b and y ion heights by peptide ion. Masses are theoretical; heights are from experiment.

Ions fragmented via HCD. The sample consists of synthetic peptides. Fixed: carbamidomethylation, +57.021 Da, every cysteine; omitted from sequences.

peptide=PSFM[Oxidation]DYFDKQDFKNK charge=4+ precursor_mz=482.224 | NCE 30
147.113 [0.29] (y1)
185.092 [0.27] (b2)
261.156 [0.34] (y2)
268.663 [0.76] (y4²⁺)
332.160 [0.21] (b3)
389.251 [0.19] (y3)
444.891 [0.30] (y10³⁺)
454.253 [0.29] (y7²⁺)
479.196 [0.22] (b4)
511.767 [0.56] (y8²⁺)
536.319 [0.17] (y4)
581.268 [0.09] (y13³⁺)
585.301 [1.00] (y9²⁺)
594.223 [1.00] (b5)
651.346 [0.15] (y5)
666.833 [0.21] (y10²⁺)
695.785 [0.17] (b11²⁺)
724.346 [0.33] (y11²⁺)
757.286 [0.08] (b6)
779.405 [0.21] (y6)
797.864 [0.26] (y12²⁺)

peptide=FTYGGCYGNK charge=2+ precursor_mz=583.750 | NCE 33
147.113 [0.05] (y1)
249.123 [0.37] (b2)
261.156 [0.08] (y2)
318.177 [0.18] (y3)
459.692 [0.14] (y8²⁺)
481.241 [0.19] (y4)
641.271 [0.08] (y5)
698.293 [0.24] (y6)
755.314 [0.97] (y7)
918.377 [1.00] (y8)
1019.425 [0.21] (y9)

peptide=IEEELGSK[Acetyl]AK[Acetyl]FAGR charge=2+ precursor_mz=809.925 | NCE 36
175.119 [0.07] (y1)
232.140 [0.13] (y2)
243.134 [0.41] (b2)
303.178 [0.13] (y3)
372.177 [0.18] (b3)
431.251 [0.01] (y7²⁺)
450.246 [0.22] (y4)
501.219 [0.08] (b4)
620.352 [0.19] (y5)
691.389 [0.31] (y6)
861.494 [0.17] (y7)
948.526 [0.24] (y8)
1005.548 [1.00] (y9)
1118.632 [0.34] (y10)
1247.674 [0.13] (y11)
1376.717 [0.15] (y12)
1505.759 [0.03] (y13)

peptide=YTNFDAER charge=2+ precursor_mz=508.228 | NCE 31
175.119 [0.30] (y1)
265.118 [0.23] (b2)
304.162 [0.03] (y2)
375.199 [0.23] (y3)
490.226 [0.24] (y4)
637.294 [0.34] (y5)
751.337 [1.00] (y6)
852.385 [0.42] (y7)

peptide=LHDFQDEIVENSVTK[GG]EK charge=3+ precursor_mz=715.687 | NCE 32
147.113 [0.09] (y1)
251.150 [0.18] (b2)
366.177 [0.10] (b3)
443.190 [0.08] (b7²⁺)
513.246 [0.05] (b4)
518.293 [0.24] (y3)
619.341 [0.57] (y4)
641.304 [0.11] (b5)
718.409 [0.27] (y5)
756.331 [0.30] (b6)
805.441 [0.28] (y6)
885.374 [1.00] (b7)
919.484 [0.39] (y7)
998.458 [0.66] (b8)
1048.527 [0.40] (y8)
1097.526 [0.15] (b9)
1147.595 [0.20] (y9)

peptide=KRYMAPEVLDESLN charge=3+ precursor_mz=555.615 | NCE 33
133.061 [1.00] (y1)
246.145 [0.07] (y2)
374.202 [0.01] (b6²⁺)
438.723 [0.07] (b7²⁺)
488.258 [0.18] (b8²⁺)
544.800 [0.11] (b9²⁺)
579.307 [0.03] (b4)
602.313 [0.25] (b10²⁺)
650.344 [0.07] (b5)
666.834 [0.10] (b11²⁺)
710.350 [0.10] (b12²⁺)
766.893 [0.01] (b13²⁺)
876.440 [0.05] (b7)
975.508 [0.06] (b8)
1088.592 [0.03] (b9)
1203.619 [0.01] (b10)

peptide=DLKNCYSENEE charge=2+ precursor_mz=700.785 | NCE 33
148.060 [1.00] (y1)
229.118 [0.33] (b2)
277.103 [0.24] (y2)
357.213 [0.21] (b3)
391.146 [0.33] (y3)
441.195 [0.07] (b7²⁺)
471.256 [0.43] (b4)
520.189 [0.05] (y4)
562.737 [0.05] (b9²⁺)
607.221 [0.09] (y5)
627.259 [0.21] (b10²⁺)
631.287 [0.57] (b5)
770.284 [0.05] (y6)
794.350 [0.57] (b6)
881.382 [0.19] (b7)
1010.425 [0.28] (b8)
1124.468 [0.28] (b9)
1172.452 [0.12] (y9)
1253.510 [0.03] (b10)